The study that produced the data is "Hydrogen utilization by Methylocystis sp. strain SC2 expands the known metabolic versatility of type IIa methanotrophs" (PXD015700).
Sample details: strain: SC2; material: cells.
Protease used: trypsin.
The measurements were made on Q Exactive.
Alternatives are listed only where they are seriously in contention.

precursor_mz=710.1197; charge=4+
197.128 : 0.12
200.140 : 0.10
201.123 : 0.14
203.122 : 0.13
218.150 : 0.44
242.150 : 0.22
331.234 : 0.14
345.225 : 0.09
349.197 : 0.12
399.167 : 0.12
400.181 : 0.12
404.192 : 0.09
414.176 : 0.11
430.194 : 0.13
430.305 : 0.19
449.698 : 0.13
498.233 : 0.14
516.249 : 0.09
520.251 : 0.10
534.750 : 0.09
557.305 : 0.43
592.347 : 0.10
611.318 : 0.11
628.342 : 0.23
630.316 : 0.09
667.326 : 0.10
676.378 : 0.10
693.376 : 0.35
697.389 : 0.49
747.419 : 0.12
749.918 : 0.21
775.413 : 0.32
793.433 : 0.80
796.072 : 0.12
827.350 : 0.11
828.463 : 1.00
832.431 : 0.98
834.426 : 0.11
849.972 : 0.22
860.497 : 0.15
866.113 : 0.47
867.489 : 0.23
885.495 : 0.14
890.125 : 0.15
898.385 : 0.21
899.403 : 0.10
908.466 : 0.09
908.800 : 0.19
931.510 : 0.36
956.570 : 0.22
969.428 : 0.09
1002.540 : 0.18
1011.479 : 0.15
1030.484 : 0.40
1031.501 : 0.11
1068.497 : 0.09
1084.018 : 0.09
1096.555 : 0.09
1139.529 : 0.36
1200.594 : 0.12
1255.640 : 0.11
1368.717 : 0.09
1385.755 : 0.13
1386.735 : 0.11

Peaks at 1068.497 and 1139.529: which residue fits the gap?
The spacing comes out at 71.032. That corresponds to alanine (A), residue mass 71.037.

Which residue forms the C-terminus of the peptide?
Lysine (K)

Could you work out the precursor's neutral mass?
2836.450 Da, the result of (m/z minus 1.00728) times 4.

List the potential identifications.
LGAPLGHDFC(+57.02)AISLSDNLKPWDVIAK (confident)

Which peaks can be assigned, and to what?
200.140 y2-H2O | 201.123 y2-NH3 | 218.150 y2 | 242.150 b3 | 331.234 y3 | 399.167 int. PWD | 430.194 int. LSDN | 430.305 y4 | 498.233 int. PWDV | 520.251 int. PLGHD | 534.750 b10++ | 592.347 y10++ | 611.318 int. PWDVI | 693.376 y12++ | 749.918 y13++ | 793.433 y14++ | 796.072 y21+++ | 828.463 y7 | 849.972 y15++ | 866.113 y23+++ | 885.495 y16++ | 908.466 b9 | 908.800 y25+++ | 1068.497 b10 | 1096.555 y19++ | 1139.529 b11 | 1368.717 y12-NH3 | 1385.755 y12
Probable co-eluting peptide: MVGEVISGAADVAVGFAPDVAR, charge 3, m/z 711.03; its peaks: 345.225 y3 | 516.249 b5 | 557.305 y5 | 628.342 y6 | 775.413 y7 | 832.431 y8 | 1002.540 y10 | 1030.484 b11 | 1200.594 b13